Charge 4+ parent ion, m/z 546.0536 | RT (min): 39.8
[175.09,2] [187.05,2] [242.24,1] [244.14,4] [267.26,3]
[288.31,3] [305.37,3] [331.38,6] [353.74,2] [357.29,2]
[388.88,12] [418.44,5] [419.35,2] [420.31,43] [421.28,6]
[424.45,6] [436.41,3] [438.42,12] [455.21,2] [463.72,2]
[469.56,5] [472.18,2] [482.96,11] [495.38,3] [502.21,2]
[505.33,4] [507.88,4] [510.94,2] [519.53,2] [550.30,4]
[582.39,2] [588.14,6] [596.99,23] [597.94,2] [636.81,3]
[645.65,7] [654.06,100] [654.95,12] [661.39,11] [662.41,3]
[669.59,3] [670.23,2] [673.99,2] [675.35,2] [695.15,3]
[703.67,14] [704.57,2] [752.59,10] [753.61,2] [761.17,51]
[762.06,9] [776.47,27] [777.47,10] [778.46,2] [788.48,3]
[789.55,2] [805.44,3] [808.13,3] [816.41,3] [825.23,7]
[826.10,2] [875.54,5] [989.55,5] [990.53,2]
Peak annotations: 175.09 y1 | 388.88 b4++ | 418.44 y4++ | 420.31 b1 | 421.28 b1 isotope | 438.42 b5++ | 482.96 y5++ | 495.38 b6++ | 505.33 a2 | 596.99 y7++ | 654.06 y8++ | 661.39 b3 | 662.41 b3 isotope | 703.67 y9++ | 761.17 y10++ | 776.47 b4 | 777.47 b4 isotope | 825.23 y11++ | 875.54 b5 | 989.55 b6 | 990.53 b6 isotope
Best candidate: (itraq8)-DIQDVNVEEEK(itraq8)VR
Reliability: 0.99
Modifications: an iTRAQ 8-plex tag on the N-terminus and an iTRAQ 8-plex tag on K11; Chemical formula: C79[13C]14H157N25[15N]2O32; Calculated monoisotopic mass: 2180.1898 Da; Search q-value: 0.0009; Observed mass: 2180.185 Da

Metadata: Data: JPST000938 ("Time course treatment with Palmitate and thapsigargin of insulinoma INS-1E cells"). Sample species: Rattus rattus. Experimental condition: material: INS-1E insulinoma cells; strain: INS-1E. Enzyme: trypsin. The fragmentation method was CID, and the measurements were made on LTQ Orbitrap Velos. Fragment tolerance: 0.5 m/z.